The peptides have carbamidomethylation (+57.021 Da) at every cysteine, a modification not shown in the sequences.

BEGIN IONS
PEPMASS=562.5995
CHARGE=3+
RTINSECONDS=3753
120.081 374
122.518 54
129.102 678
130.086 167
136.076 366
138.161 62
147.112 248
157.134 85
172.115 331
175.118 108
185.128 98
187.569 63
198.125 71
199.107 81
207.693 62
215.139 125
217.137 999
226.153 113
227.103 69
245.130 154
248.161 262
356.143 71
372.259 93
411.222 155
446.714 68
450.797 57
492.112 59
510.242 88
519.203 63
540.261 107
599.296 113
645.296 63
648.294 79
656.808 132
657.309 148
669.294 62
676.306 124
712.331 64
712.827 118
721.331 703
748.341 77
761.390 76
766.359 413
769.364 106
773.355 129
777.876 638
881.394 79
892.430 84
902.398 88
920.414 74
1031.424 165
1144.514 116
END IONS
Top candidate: MLEDRQFPEEYTK
Probability correct: 0.99
PTMs: none
Explained intensity: 72%
Protein match: Global transcriptional regulator CodY (codY, A0ABM5LW92)
Protein's organism: Bacillus atrophaeus
Measured neutral mass: 1684.777 Da
Identified fragments: 217.14 -> a2 | 721.33 -> y11++ | 129.10 -> y1-H2O | 777.88 -> y12++ | 766.36 -> y6 | 120.08 -> imm(F) | 136.08 -> imm(Y) | 248.16 -> y2 | 147.11 -> y1 | 130.09 -> y1-NH3 | 411.22 -> y3 | 245.13 -> b2 | 657.31 -> y10++ 13C | 656.81 -> y10++ | 773.36 -> b6 | 599.30 -> y9++ | 540.26 -> y4 | 769.36 -> y12-NH3++ | 199.11 -> internal-PE-CO | 648.29 -> y10-NH3++ | 748.34 -> y6-H2O | 356.14 -> internal-PEE | 227.10 -> internal-PE | 712.33 -> y11-H2O++ | 645.30 -> b5 | 519.20 -> internal-PEEY

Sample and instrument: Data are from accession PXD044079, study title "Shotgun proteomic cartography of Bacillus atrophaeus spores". The sample was obtained from Bacillus atrophaeus ATCC 9372. The sample: strain: ATCC 9372; material: spores; extract: SDS-PAGE single band, trypsin digest. Proteins were proteolysed with trypsin. Instrument for these spectra: Q Exactive HF.